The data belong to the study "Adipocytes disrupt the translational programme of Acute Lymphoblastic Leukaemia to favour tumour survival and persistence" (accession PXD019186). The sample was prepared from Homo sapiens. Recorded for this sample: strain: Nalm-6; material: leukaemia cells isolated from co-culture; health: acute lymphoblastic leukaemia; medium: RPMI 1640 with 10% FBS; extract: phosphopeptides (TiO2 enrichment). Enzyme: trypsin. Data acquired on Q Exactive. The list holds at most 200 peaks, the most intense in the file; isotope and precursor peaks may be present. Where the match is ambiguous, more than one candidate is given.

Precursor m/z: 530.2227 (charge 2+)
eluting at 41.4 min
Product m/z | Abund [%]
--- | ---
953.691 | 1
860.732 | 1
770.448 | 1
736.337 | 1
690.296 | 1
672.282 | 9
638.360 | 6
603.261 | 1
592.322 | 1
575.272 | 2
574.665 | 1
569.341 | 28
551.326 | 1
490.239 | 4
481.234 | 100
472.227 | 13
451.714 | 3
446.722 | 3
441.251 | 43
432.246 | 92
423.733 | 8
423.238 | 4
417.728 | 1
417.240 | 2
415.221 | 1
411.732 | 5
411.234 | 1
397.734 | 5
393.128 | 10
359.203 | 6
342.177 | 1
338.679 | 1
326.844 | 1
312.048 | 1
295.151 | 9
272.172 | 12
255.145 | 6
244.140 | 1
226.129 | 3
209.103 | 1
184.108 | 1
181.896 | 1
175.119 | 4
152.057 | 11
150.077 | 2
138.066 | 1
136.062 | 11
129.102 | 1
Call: S[Phospho]RS[Phospho]PLSPR
Match confidence: high
PTMs: phosphorylation on S1 and phosphorylation on S3
Calculated monoisotopic mass: 1058.4311 Da
Mass error: -0.3 ppm
Bond coverage: 6 of 7
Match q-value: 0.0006
Source protein: Non-structural maintenance of chromosomes element 4 homolog A (NSMCE4A, Q9NXX6)
Residues: 30-37
Species: Homo sapiens
Observed mass: 1058.431 Da
Order taken from the database: P4-L5
Annotated peaks: [(175.119, "y1+"), (226.129, "b2-H3PO4+"), (255.145, "y2-NH3+"), (272.172, "y2+"), (342.177, "y3-NH3+"), (359.203, "y3+"), (393.128, "b3-H3PO4+"), (397.734, "y7-H3PO4++"), (446.722, "y7++"), (481.234, "precursor-H3PO4++"), (551.326, "y5-H2O+"), (569.341, "y5+"), (603.261, "b5-H3PO4+"), (638.360, "y6-H3PO4+"), (690.296, "b6-H3PO4+"), (736.337, "y6+")]